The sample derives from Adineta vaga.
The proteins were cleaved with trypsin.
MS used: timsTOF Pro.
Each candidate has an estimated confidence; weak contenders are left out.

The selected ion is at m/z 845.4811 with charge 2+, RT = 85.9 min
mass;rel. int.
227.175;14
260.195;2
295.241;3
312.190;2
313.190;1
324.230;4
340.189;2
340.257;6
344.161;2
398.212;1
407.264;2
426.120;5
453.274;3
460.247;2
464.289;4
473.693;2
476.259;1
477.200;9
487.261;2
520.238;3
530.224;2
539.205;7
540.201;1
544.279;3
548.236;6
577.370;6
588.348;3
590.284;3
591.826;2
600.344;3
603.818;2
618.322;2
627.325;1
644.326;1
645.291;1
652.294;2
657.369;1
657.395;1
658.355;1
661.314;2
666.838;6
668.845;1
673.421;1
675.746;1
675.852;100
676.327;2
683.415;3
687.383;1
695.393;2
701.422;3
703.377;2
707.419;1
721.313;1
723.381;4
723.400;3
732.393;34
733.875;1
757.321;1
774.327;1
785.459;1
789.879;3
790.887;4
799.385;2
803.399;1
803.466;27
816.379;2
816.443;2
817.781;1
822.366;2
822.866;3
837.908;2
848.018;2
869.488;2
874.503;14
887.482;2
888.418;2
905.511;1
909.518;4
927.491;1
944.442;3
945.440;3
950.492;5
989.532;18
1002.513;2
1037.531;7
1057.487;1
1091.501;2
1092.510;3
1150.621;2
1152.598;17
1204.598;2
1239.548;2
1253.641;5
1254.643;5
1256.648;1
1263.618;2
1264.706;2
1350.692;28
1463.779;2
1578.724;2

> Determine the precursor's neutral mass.
Result 1688.948 Da; calc: (m/z − 1.00728) × 2.

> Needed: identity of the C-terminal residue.
Lysine, symbol K.

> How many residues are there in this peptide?
A total of 15 residues.

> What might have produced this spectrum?
ILLPTYDAPELGFIK 0.99

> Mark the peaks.
260.20: y2 | 407.26: y3 | 464.29: y4 | 577.37: y5 | 803.47: y7 | 874.50: y8 | 989.53: y9 | 1152.60: y10 | 1253.64: y11 | 627.33: y11(2+) | 1350.69: y12 | 675.85: y12(2+) | 1463.78: y13 | 732.39: y13(2+) | 227.18: b2 | 340.26: b3 | 701.42: b6 | 816.44: b7 | 887.48: b8 | 785.46: y7-H2O | 618.32: y11-H2O(2+) | 666.84: y12-H2O(2+) | 723.38: y13-H2O(2+) | 683.42: b6-H2O | 869.49: b8-H2O | 312.19: internal LPT | 324.23: internal LLP | 340.19: internal PEL | 477.20: internal PTYD | 544.28: internal PELGF | 548.24: internal PTYDA | 645.29: internal PTYDAP | 1254.64: y11 iso1

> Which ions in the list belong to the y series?
y2, y3, y4, y5, y7, y8, y9, y10, y11, y12 and y13.